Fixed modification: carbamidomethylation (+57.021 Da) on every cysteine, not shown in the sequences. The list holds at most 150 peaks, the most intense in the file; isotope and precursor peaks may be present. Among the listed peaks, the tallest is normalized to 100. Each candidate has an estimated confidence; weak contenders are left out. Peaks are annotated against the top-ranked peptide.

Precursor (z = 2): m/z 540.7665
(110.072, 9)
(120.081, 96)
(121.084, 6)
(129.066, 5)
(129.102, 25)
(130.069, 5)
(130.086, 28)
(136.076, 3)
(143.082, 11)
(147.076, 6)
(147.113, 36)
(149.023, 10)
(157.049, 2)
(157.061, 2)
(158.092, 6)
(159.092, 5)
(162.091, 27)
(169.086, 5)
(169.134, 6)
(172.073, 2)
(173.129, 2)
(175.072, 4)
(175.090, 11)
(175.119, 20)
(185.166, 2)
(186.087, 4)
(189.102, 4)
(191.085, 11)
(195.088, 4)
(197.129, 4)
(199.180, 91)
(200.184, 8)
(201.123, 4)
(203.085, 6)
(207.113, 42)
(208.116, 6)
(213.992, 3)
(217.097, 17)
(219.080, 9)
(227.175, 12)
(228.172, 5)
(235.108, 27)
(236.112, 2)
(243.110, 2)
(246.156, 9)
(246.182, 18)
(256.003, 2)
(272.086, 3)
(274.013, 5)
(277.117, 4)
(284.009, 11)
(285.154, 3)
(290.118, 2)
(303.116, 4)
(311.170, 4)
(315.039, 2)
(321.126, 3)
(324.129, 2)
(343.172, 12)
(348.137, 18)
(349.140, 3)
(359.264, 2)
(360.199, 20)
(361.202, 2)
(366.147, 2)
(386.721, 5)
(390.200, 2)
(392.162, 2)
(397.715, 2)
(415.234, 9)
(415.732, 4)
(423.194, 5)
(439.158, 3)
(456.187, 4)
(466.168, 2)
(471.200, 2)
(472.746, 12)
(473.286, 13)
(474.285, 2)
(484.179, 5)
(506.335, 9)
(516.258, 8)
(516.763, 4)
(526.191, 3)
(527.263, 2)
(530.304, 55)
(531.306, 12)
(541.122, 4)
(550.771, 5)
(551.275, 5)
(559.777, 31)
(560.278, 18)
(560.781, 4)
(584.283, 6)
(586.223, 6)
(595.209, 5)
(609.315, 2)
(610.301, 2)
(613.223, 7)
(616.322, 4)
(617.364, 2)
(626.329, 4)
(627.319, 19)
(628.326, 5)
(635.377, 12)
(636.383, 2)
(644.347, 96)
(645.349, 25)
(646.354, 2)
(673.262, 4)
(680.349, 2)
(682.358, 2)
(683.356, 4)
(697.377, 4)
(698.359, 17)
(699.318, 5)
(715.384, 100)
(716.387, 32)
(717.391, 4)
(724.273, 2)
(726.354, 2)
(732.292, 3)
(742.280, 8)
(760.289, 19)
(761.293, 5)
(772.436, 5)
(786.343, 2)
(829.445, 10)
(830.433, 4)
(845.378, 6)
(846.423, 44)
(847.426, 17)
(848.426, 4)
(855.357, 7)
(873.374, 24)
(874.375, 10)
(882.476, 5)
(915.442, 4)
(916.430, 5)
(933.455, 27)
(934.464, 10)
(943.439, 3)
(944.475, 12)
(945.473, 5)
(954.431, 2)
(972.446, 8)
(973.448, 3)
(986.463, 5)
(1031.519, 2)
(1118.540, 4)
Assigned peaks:
y7: 715.384
y6: 644.347
imm F: 120.081
y5: 530.304
y8: 846.423
a2: 207.113
y7 iso1: 716.387
b2: 235.108
y9: 933.455
y6 iso1: 645.349
y3: 360.199
y1: 175.119
y6-NH3: 627.319
b3-H2O: 348.137
y8 iso1: 847.426
b2-H2O: 217.097
y7-NH3: 698.359
y4: 473.286
y5 iso1: 531.306
y3-NH3: 343.172
int MA-CO: 175.090
int SM-CO: 191.085
y9 iso1: 934.464
int SM: 219.080
y2: 246.156
int MA: 203.085
imm F iso1: 121.084
y1-NH3: 158.092
a2 iso1: 208.116
y9-NH3: 916.430
y6-NH3 iso1: 628.326
int AN: 186.087
y7 iso2: 717.391
y8 iso2: 848.426
y9-H2O: 915.442
b3-H2O iso1: 349.140
int NGL: 285.154
y6 iso2: 646.354
b2 iso1: 236.112
b3: 366.147
int NG: 172.073
int SMA: 290.118
int ANG: 243.110
y3 iso1: 361.202
Peptide: FSMANGLNAR (99%)
Formula: C45H73N15O14S
Theoretical neutral mass: 1079.5182 Da
Mass error: +0.2 ppm
Explained intensity: 52%
From protein: Ras-related protein Rab-40B (RAB40B, Q12829)
Species: Homo sapiens
Measured neutral mass: 1079.518 Da
Order not shown by the fragments: none

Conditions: Material from Homo sapiens was analysed. Ions fragmented via HCD.